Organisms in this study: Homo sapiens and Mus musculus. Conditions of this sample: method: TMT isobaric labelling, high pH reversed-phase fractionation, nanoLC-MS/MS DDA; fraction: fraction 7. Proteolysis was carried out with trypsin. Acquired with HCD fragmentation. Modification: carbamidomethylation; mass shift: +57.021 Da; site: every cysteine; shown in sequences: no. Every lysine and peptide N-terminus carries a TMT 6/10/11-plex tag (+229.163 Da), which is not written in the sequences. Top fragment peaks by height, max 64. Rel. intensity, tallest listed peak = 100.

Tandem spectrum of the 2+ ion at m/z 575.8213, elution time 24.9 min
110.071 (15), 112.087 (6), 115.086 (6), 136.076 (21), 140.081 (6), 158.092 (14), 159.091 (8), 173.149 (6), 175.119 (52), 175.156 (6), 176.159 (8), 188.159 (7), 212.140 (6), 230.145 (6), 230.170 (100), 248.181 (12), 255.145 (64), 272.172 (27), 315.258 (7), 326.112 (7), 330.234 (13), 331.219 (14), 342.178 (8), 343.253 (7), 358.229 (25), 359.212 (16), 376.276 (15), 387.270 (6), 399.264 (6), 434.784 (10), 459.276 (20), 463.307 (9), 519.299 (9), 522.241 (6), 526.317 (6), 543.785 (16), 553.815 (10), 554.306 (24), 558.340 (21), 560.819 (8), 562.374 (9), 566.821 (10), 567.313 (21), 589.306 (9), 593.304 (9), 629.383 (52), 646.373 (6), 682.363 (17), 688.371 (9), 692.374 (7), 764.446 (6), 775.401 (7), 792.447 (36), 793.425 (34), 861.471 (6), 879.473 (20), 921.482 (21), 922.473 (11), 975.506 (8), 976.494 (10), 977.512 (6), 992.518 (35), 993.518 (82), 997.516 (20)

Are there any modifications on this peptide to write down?
The answer is no.

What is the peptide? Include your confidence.
QTVAYSPR
P(correct): 0.99

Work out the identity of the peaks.
112.087 [Imm-R-NH3], 136.076 [Imm-Y], 158.092 [y1-NH3+], 175.119 [y1+], 230.170 [whole tag], 255.145 [y2-NH3+], 272.172 [y2+], 330.234 [a1+], 342.178 [y3-NH3+], 358.229 [b1+], 459.276 [b2+], 558.340 [b3+], 566.821 [parent-H2O++], 567.313 [parent-NH3++], 593.304 [y5+], 629.383 [b4+], 692.374 [y6+], 764.446 [a5+], 792.447 [b5+], 793.425 [y7+], 861.471 [b6-H2O+], 879.473 [b6+]